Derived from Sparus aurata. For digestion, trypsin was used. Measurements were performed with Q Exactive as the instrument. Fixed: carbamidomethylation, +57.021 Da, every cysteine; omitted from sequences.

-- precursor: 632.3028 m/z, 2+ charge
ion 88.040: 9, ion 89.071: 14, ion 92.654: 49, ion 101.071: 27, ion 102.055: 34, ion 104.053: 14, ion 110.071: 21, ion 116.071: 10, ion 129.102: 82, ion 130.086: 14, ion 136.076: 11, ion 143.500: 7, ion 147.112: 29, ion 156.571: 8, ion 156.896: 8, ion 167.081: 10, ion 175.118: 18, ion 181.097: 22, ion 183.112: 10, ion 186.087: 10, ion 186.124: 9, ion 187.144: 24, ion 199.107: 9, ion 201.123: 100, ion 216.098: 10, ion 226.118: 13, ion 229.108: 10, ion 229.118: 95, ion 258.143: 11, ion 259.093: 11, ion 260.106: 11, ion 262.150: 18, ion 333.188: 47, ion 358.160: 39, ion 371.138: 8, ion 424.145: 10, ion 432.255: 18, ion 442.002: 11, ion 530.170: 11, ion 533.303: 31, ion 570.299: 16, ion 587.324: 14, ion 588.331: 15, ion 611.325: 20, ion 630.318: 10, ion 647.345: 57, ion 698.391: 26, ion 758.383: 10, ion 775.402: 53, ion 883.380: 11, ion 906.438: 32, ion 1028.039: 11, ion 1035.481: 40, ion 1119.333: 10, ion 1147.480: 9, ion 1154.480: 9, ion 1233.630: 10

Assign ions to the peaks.
101.071 imm. Q, 102.055 imm. E, 104.053 imm. M, 175.118 y(1)+, 201.123 a(2)+, 216.098 internal NT, 229.118 b(2)+, 258.143 internal VAS, 259.093 internal EE, 260.106 internal MQ, 262.150 y(2)+, 333.188 y(3)+, 358.160 b(3)+, 432.255 y(4)+, 533.303 y(5)+, 630.318 y(6)-NH3+, 647.345 y(6)+, 758.383 y(7)-NH3+, 775.402 y(7)+, 906.438 y(8)+, 1035.481 y(9)+

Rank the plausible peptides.
VEEMQNTVASR [99%]

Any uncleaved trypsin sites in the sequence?
Zero.

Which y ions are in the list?
y1, y2, y3, y4, y5, y6, y7, y8 and y9.

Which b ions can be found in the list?
b2 and b3.